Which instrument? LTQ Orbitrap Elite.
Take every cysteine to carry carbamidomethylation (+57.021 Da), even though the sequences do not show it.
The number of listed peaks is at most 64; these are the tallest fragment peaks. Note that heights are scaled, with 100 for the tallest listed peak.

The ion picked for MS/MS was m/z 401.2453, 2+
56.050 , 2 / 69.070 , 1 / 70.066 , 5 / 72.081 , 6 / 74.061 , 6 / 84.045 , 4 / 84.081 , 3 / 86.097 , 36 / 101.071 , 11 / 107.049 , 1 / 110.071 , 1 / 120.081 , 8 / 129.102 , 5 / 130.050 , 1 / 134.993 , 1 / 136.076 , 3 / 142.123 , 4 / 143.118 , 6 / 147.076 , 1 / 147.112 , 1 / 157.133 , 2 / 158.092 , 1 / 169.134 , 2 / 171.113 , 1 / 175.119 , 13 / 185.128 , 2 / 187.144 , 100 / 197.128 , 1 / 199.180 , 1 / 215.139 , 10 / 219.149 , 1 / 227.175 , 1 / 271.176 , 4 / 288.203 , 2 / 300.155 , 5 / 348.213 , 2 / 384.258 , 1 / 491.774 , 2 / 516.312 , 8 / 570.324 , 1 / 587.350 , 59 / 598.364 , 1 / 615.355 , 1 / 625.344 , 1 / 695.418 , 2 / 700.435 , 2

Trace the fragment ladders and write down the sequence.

The precursor appears at m/z 401.2453 with charge 2+; its neutral mass is 800.476 Da.

y ions in order from the C-terminus, measured from water plus a proton (19.018):
y1 175.119: +156.101 = R
y2 288.203: +113.084 = L/I
y4 516.312: +228.109 = perhaps D + L/I, or E + V, or M + P (order unknown)
y5 587.350: +71.038 = A
y6 700.435: +113.085 = L/I
Delta mass, final y ion to intact peptide (MH+): 101.05 = T

Putting the steps together: TLA<gap 228.109>LR. This is not a full sequence. L = Leu or Ile.

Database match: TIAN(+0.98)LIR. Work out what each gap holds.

228.109: N(+0.98)L, 228.111 by calculation
Calculated mass 800.476 Da; observed 800.476 Da.

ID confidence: confident, 99%
Ion assignments: {"74.06": "a1", "86.10": "imm(L/I)", "157.13": "int. IA-CO", "158.09": "y1-NH3", "175.12": "y1", "185.13": "int. IA", "187.14": "a2", "197.13": "b2-H2O", "199.18": "int. LI-CO", "215.14": "b2", "227.18": "int. LI", "271.18": "y2-NH3", "288.20": "y2", "300.16": "int. IAN(+0.98)", "384.26": "y3-NH3", "516.31": "y4", "570.32": "y5-NH3", "587.35": "y5", "700.44": "y6"}